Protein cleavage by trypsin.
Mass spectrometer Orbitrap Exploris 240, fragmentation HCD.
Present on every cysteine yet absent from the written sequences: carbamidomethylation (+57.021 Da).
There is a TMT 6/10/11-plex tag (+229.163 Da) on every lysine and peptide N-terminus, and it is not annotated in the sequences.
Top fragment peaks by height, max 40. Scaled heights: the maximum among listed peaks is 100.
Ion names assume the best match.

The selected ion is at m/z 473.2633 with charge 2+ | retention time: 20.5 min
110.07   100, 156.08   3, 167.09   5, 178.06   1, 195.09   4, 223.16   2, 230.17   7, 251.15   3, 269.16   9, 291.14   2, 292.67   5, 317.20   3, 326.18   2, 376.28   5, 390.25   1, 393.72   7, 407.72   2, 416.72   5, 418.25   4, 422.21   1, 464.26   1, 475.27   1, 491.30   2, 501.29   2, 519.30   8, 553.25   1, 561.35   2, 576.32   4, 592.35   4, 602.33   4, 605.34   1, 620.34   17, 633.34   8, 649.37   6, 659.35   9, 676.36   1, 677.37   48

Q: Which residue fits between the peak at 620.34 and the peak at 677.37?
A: A gap of 57.03 fits glycine (G), residue mass 57.02.

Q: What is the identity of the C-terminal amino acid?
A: L/I = leucine or isoleucine.

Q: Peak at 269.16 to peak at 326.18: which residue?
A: Gap 57.02: glycine (G), residue mass 57.02.

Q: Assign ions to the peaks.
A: {"110.07": "imm(H)", "167.09": "internal-GH-CO", "195.09": "internal-GH", "230.17": "tag ion", "251.15": "y_2-H2O", "269.16": "y_2", "317.20": "b_1", "326.18": "y_3", "390.25": "a_2", "407.72": "b_6++", "418.25": "b_2", "464.26": "p-H2O++", "491.30": "a_3", "501.29": "b_3-H2O", "519.30": "b_3", "592.35": "a_4", "602.33": "b_4-H2O", "620.34": "b_4", "649.37": "a_5", "659.35": "b_5-H2O", "677.37": "b_5"}

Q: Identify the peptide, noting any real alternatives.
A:
1. STTTGHL	confident, 99%

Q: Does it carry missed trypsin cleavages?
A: No.

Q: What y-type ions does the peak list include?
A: y2 and y3.

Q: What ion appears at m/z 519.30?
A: That peak, m/z 519.30, is b_3: the first 3 residues (STT), charge 1+.